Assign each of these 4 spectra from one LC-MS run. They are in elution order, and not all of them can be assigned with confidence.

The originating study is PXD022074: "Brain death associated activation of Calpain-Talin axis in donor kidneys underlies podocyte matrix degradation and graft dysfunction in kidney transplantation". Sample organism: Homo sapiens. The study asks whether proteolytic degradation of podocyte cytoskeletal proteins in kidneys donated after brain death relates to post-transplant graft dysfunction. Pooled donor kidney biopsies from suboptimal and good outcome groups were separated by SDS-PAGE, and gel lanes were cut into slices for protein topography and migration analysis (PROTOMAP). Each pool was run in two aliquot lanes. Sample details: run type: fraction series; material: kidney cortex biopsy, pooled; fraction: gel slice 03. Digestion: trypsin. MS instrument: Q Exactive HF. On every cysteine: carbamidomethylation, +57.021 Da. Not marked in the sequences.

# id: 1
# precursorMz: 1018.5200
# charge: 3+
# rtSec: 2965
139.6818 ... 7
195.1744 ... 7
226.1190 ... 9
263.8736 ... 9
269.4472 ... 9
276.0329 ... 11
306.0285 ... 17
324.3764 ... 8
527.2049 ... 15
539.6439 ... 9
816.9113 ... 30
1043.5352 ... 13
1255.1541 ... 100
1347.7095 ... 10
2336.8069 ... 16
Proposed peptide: DKDGQPQVVPVAADQREVTVYNLEPER as its M+1 isotope
Posterior probability: 0.60
Other possibilities: none found
Identified fragments: b2-H2O (226.1190); b5-NH3 (527.2049); y13^2 (816.9113); y18^2 (1043.5352); y22^2 (1255.1541); y24^2 (1347.7095)

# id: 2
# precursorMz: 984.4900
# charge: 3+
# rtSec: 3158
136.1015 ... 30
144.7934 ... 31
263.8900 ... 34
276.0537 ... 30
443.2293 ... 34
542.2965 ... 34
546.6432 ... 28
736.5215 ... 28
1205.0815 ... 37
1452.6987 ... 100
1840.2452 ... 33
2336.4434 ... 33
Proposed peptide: SIQNVPESSGAVETVPAFQEITSM(+15.99)KER as its M+1 isotope
Posterior probability: 0.40
Other possibilities: SIQNVPESSGAVETVP(+15.99)AFQEITSMKER as its M+1 isotope, probability 0.15
Localization is not certain.
Identified fragments (best match): b4 (443.2293); b5 (542.2965); y22^2 (1205.0815); y12 (1452.6987)

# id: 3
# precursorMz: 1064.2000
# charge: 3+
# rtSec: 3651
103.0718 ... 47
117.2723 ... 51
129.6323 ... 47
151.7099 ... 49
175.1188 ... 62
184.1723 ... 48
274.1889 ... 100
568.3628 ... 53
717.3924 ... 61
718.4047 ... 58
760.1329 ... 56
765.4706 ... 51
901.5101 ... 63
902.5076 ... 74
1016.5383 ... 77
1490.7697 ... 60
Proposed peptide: IVTKLQM(+15.99)EAGLCEEQLNQADALLQSDVR as its M+2 isotope
Posterior probability: 0.20
Other possibilities: IVTKLQM(+15.99)EAGLCEEQLN(+0.98)QADALLQSDVR as its M+1 isotope, probability 0.20; IVTKLQM(+15.99)EAGLCEEQ(+0.98)LNQADALLQSDVR as its M+1 isotope, probability 0.05; IVTKLQM(+15.99)EAGLCEEQLNQ(+0.98)ADALLQSDVR as its M+1 isotope, probability 0.05
Deamidation and a 13C precursor both add about 1 Da.
Identified fragments (best match): y1 (175.1188); y2 (274.1889); y6 (717.3924); y8 (901.5101); y8 M+1 (902.5076); y9 (1016.5383)

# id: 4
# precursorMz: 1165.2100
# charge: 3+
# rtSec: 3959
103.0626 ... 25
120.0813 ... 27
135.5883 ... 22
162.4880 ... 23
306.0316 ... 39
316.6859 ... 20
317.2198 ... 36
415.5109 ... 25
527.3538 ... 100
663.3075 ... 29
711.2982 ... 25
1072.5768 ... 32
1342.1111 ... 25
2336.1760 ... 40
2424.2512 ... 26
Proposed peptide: FSDFDVVPSTSCSHDYLAIYDGANTSDPLLGK as its M+2 isotope
Posterior probability: 0.50
Other possibilities: FSDFDVVPSTSCSHDYLAIYDGAN(+0.98)TSDPLLGK as its M+1 isotope, probability 0.05
Deamidation and a 13C precursor both add about 1 Da.
Identified fragments (best match): immonium F (120.0813); y3 (317.2198); y5 (527.3538); b6 (711.2982); y11 (1072.5768)